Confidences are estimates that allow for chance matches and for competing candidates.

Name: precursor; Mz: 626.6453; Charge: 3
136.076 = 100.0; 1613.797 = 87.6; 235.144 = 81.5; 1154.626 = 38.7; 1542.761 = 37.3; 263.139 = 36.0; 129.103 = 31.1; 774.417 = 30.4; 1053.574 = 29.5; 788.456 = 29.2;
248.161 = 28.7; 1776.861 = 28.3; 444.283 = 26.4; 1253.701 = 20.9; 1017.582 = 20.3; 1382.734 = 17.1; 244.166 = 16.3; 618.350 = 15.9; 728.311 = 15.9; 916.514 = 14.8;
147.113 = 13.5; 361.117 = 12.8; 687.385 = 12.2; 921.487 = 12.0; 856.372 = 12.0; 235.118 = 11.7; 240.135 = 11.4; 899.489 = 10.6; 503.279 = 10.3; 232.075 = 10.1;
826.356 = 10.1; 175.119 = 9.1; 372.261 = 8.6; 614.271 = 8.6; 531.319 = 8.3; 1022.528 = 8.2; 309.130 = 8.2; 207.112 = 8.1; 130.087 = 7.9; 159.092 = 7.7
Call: NGHFGTNQTFSWEKPK - strong
Modifications: none; Chemical formula: C85H120N24O25; Intensity explained: 21%; Backbone bonds with an ion: 10 of 15; Source protein: S-adenosylmethionine synthase (SMACR_04316, A0A8S8ZY57); Location: 376-391; Taxon: Sordaria macrospora; Observed mass: 1876.914 Da
Peaks accounted for:
y1-H2O	129.10
y1-NH3	130.09
y1	147.11
immonium W	159.09
y2	244.17
b3	309.13
y3	372.26
b6	614.27
y5	687.39
b7	728.31
y6	774.42
b8	856.37
y7	921.49
y8	1022.53

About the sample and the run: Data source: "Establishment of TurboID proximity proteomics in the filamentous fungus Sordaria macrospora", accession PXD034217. Sample from Sordaria macrospora. Digestion was done with trypsin. The instrument used was Q Exactive HF. Fragment m/z values are singly charged equivalents where a charge could be assigned, and as recorded otherwise.